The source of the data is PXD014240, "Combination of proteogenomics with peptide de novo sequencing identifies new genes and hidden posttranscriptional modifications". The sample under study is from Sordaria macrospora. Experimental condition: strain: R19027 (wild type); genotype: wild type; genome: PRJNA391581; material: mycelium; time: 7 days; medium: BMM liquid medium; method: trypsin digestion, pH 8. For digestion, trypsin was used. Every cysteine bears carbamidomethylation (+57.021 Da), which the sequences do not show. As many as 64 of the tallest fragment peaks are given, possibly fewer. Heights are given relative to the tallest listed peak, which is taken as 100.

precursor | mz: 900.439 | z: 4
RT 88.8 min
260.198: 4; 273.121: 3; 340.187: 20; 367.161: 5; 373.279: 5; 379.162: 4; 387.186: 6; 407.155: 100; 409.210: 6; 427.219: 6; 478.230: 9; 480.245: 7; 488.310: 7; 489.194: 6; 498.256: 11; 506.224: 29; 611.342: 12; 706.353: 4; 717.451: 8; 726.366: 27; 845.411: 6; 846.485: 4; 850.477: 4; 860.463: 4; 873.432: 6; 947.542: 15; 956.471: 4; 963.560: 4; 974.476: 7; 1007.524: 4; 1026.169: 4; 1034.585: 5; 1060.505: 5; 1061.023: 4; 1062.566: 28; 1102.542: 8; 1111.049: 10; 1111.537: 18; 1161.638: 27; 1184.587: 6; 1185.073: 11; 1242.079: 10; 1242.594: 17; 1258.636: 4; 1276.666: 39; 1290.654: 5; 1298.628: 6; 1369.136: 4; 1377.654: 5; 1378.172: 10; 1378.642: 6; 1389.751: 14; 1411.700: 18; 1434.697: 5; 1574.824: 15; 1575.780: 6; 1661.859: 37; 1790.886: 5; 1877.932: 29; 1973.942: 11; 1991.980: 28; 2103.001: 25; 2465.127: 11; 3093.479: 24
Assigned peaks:
y2	260.198
internal-SGQ	273.121
internal-PEI	340.187
y3	373.279
a3	379.162
internal-SALD	387.186
b3	407.155
internal-PEIS	427.219
a4	478.230
y4	488.310
b4-NH3	489.194
internal-PEISA	498.256
b4	506.224
internal-PEISAL	611.342
y6	717.451
b7	845.411
y7	846.485
y8	947.542
y26+++	956.471
y19++	1060.505
y9	1062.566
y20-NH3++	1102.542
y20++	1111.049
y10	1161.638
y21++	1184.587
y22++	1242.079
y11-H2O	1258.636
y11	1276.666
y23++	1298.628
y25-NH3++	1369.136
y25++	1377.654
b12	1378.642
y12	1389.751
y14	1574.824
y15	1661.859
y16	1790.886
y17	1877.932
y18-H2O	1973.942
y18	1991.980
y19-NH3	2103.001
y22-H2O	2465.127
y28	3093.479
Hits:
* DQYVPEISALDFTQNSESGQLDVDTETKDLLK, probability 99%
PTMs: none
Chemical formula: C155H244N38O60
Theoretical neutral mass: 3597.7210 Da
Bonds covered: 24 of 31
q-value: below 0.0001
From protein: 40S ribosomal protein S17 (SMACR_07374, A0A8S8ZJZ2)
Measured neutral mass: 3597.727 Da
Order taken from the database: D1-Y3, P5-E6, S8-A9, G19-Q20, T27-K28, L31-K32